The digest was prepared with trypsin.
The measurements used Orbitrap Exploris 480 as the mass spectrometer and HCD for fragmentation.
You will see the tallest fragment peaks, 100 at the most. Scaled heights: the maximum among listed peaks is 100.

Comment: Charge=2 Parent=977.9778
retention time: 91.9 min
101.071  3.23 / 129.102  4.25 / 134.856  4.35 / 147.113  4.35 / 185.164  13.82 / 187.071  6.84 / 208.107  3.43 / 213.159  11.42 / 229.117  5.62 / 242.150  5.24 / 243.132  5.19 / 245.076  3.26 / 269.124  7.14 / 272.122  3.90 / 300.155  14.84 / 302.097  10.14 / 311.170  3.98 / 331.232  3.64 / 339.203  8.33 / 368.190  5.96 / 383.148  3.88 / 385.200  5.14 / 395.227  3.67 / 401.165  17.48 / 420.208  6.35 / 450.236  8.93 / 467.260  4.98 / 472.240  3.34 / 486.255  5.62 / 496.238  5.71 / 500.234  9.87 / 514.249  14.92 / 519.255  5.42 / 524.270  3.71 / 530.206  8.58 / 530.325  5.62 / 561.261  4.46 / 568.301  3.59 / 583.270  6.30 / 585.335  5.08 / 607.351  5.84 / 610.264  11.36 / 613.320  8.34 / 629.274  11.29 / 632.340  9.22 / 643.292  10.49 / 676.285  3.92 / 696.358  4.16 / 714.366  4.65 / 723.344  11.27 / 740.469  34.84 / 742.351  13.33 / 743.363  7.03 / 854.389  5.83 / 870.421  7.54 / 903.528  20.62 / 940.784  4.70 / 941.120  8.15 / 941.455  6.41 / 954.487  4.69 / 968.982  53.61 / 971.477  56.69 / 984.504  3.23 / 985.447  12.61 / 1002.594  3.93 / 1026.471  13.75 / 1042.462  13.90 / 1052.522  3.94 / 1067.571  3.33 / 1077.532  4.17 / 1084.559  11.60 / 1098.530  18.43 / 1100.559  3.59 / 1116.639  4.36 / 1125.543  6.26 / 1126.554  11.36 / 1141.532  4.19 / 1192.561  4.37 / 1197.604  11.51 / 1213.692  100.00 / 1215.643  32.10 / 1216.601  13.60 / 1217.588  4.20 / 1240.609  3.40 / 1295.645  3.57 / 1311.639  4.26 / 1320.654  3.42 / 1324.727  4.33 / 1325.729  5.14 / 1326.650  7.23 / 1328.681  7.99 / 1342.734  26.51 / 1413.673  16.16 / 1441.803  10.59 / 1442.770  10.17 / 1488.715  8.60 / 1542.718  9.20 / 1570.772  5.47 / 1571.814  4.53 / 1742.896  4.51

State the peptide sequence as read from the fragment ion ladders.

Neutral precursor mass: 1953.941 Da, from m/z 977.9778 at charge 2+.

Starting from water plus a proton (19.018), the y series reads from the C-terminus:
y1 147.113: +128.095 = K
y(n) 420.208: +273.095 = a gap that could be C(+57.02) + L/I, or S + W
y(n) 583.270: +163.062 = Y
y(n) 696.358: +113.088 = L/I
y(n) 870.421: +174.063 = perhaps S + S
y(n) 985.447: +115.026 = D
y(n) 1098.530: +113.083 = L/I
y(n) 1197.604: +99.074 = V
y(n) 1326.650: +129.046 = E
y(n) 1413.673: +87.023 = S
y(n) 1542.718: +129.045 = E
Remaining mass between the last y ion and MH+: 412.23 = an unassigned stretch

b series, read from the N-terminus, starting from a proton (1.007):
b(n) 187.071: +186.064 = a gap that could be W, or A + D, or E + G
b(n) 300.155: +113.084 = L/I

b 300.155 plus y 1542.718 differs from the neutral mass plus two protons by 113.08 = L/I

What the steps support is [186.064 Da]LLESEVLD[174.063 Da]LY[273.095 Da]K; they leave the rest open. Read L as L or I.

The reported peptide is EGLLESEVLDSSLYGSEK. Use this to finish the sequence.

186.064: EG, 186.064 by calculation
174.063: SS, 174.064 by calculation
273.095: GSE, 273.096 by calculation
The whole peptide comes to 1953.942 Da, against 1953.941 measured.

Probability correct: 99%
Peak labels: y1-18 at 129.102 | y1 at 147.113 | b2 at 187.071 | b3 at 300.155 | b4-18 at 395.227 | y4 at 420.208 | b5-18 at 524.270 | y5 at 583.270 | y6 at 696.358 | y8 at 870.421 | parent-18^2 at 968.982 | y9 at 985.447 | y10 at 1098.530 | y11 at 1197.604 | y12 at 1326.650 | y13 at 1413.673 | y14 at 1542.718
Another precursor seems to contribute: IVGDEVEPNVYPIAQALK, charge 2, m/z 978.03; its peaks: b2 at 213.159 | y3 at 331.232 | b5 at 514.249 | b6 at 613.320 | y7 at 740.469 | y8 at 903.528 | y9 at 1002.594 | b10 at 1052.522 | y10 at 1116.639 | y11 at 1213.692 | y12 at 1342.734 | y13 at 1441.803 | y16 at 1742.896